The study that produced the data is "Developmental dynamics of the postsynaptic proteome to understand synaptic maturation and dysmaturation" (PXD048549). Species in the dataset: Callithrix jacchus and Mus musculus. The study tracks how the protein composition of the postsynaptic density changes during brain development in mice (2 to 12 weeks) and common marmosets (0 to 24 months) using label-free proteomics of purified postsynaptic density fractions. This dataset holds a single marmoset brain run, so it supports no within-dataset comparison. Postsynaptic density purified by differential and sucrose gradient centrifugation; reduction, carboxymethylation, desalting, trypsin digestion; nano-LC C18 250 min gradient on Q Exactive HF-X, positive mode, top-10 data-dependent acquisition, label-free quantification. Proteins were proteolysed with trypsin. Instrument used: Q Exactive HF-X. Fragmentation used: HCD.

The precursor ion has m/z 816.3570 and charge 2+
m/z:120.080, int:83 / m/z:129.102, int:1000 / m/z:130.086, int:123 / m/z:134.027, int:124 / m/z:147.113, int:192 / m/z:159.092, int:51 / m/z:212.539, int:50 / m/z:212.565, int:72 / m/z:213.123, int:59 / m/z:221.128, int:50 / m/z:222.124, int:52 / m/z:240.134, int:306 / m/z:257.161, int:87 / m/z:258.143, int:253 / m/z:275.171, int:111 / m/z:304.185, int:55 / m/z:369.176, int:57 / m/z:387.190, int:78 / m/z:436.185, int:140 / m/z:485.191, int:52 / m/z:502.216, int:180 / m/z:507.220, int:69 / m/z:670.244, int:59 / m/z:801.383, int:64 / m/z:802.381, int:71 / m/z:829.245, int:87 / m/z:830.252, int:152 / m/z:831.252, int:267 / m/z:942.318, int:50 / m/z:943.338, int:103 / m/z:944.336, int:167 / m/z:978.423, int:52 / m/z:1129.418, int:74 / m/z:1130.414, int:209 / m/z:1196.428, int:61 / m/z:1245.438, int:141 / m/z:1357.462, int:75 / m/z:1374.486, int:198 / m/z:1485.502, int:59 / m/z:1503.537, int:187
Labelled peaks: 978.423 (y8); 507.220 (b4-H2O); 221.128 (a2); 120.080 (imm. F)
Match: FTFEEAAKEC[Carboxymethyl]ENR, 0.60; C[Carboxymethyl]WPLLC[Carboxymethyl]GAHVC[Carboxymethyl]QK, 0.15
More than one sequence is compatible with the scan.
Neutral mass: 1630.699 Da
Probably mixed in: KEEDWIC[Carboxymethyl]C[Carboxymethyl]AC[Carboxymethyl]QK/2 at m/z 815.32, with 147.113 (y1); 258.143 (b2); 275.171 (y2); 387.190 (b3); 436.185 (y3); 502.216 (b4); 801.383 (b6)